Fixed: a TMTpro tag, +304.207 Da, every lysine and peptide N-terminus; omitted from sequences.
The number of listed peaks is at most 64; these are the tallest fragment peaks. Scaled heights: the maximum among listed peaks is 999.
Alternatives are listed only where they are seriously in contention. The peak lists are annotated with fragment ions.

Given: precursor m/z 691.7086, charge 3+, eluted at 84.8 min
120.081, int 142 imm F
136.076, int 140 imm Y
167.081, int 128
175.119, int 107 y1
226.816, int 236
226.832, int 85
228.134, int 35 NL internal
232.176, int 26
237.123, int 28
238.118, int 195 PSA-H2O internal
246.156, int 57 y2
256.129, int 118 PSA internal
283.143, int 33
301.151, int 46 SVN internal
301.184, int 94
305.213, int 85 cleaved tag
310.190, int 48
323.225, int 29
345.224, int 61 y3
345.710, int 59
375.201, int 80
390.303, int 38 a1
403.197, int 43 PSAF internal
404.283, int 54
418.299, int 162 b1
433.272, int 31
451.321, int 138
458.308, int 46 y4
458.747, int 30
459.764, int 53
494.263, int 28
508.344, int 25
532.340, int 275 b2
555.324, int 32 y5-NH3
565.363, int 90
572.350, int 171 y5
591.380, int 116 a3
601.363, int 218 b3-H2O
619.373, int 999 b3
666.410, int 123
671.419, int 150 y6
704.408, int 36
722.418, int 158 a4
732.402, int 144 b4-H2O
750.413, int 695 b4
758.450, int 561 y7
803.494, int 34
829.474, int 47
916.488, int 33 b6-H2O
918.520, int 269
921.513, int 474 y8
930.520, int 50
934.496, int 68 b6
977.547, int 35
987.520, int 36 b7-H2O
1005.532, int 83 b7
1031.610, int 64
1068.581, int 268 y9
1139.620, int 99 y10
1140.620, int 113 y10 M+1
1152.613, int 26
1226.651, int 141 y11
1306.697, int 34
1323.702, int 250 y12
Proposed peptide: LNSMPSAFYSVNLVAR
Match probability: 0.99
Other candidates: none found
Modified residues: only the fixed ones; Formula: C87[13C]7H150N22[15N]2O26S; Cleavages seen: 15 of 15; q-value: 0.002
Looks chimeric with: VSQALDILTYTNK (3+, m/z 692.07): 451.321 -> y1; 565.363 -> y2; 666.410 -> y3; 803.494 -> b5; 829.474 -> y4; 918.520 -> b6; 930.520 -> y5; 1031.610 -> b7

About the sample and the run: The protease here was trypsin. Tandem mass spectra were obtained on Orbitrap Fusion Lumos.